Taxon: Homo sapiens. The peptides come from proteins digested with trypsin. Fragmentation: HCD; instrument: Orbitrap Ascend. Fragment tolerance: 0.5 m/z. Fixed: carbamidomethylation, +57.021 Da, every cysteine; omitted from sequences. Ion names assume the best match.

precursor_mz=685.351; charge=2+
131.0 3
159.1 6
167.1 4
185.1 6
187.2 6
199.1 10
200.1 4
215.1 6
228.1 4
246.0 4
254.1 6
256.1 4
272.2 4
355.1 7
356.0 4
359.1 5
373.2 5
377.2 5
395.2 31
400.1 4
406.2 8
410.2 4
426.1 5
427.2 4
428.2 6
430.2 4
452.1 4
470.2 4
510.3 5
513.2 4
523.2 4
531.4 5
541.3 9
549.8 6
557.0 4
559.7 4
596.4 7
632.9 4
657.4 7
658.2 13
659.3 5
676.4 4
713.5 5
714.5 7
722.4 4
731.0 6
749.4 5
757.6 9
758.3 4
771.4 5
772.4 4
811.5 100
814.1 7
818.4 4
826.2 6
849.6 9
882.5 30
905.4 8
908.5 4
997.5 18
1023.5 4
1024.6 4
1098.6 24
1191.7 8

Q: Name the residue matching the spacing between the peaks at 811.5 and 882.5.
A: The gap is 71.0, which matches alanine (A), residue mass 71.0.

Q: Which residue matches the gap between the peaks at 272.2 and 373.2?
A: With a residue mass of 101.0, threonine (T) matches the gap of 101.0.

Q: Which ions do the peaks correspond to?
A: 131.0 = a2 | 159.1 = b2 | 167.1 = y1-H2O | 185.1 = y1 | 254.1 = b3-H2O | 272.2 = b3 | 355.1 = b4-H2O | 373.2 = b4 | 395.2 = y3 | 406.2 = y7++ | 470.2 = b5-H2O | 510.3 = y4 | 541.3 = b6-H2O | 549.8 = y10++ | 657.4 = y5 | 676.4 = p-H2O++ | 713.5 = b8 | 714.5 = y6 | 811.5 = y7 | 882.5 = y8 | 997.5 = y9 | 1098.6 = y10

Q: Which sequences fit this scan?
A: GTITDAPGFDPLR[Label:13C(6)15N(4)] [0.99]

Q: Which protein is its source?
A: Annexin A11 (ANXA11, P50995), residues 192 to 204.

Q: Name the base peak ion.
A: You are looking at y7 at m/z 811.5, which corresponds to the last 7 residues (PGFDPLR), charge 1+.